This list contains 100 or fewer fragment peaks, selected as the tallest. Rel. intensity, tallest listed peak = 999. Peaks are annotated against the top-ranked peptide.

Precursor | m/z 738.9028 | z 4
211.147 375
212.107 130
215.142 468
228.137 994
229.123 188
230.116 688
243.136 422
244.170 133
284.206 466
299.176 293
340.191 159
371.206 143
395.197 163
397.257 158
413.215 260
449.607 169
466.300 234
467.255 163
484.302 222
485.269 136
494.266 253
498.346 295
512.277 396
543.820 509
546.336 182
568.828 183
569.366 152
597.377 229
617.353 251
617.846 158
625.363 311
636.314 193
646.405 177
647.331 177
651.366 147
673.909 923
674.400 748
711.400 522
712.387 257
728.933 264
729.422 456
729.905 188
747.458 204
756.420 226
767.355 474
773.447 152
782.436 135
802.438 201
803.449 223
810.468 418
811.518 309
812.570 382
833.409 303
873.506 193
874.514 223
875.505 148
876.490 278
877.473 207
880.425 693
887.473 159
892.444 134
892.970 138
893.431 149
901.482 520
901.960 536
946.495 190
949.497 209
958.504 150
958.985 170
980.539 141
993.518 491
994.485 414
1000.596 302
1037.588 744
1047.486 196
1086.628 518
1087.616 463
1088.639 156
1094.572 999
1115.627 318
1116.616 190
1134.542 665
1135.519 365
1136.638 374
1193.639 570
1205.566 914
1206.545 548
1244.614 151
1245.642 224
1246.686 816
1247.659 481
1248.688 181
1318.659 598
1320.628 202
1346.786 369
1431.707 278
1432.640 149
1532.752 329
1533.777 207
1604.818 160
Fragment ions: 711.400 y6; 810.468 y7; 1037.588 y10; 1136.638 y11; 568.828 y11^2; 625.363 y12^2; 1346.786 y13; 673.909 y13^2; 449.607 y13^3; 773.447 y15^2; 1244.614 b12; 212.107 y3-NH3^2; 728.933 y14-H2O^2; 729.422 y14-NH3^2; 946.495 y18-NH3^2; 512.277 b5-H2O
Peptide call: EVTTVLQADSAEYAQPLVGGIVGTLHQR
Match confidence: highly likely
Modifications: none | Elemental formula: C129H210N36O43 | Precursor error: +15.8 ppm | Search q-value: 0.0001 | Source protein: Discoidin, CUB and LCCL domain-containing protein 2 (DCBLD2, Q96PD2) | Position in protein: 609-636 | Protein's organism: Homo sapiens | Precursor neutral mass: 2951.582 Da | Order taken from the database: E1-E12, A14-Q15, G19-I21, G23-R28

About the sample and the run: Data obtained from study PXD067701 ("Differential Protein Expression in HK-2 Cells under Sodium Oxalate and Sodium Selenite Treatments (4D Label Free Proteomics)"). Source organism: Homo sapiens. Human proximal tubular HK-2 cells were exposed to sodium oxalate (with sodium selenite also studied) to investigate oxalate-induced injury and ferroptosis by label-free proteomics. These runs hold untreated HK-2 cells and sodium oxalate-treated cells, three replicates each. Urea lysis, FASP trypsin digestion; nanoLC (EASY nLC 1200, 30 cm C18, 150 min gradient) on Q Exactive HF-X, data-dependent acquisition, HCD top 60. Recorded for this sample: strain: HK-2; material: cells; treatment: sodium oxalate. Proteins were cut into peptides with trypsin. The technique used to fragment the peptides was HCD.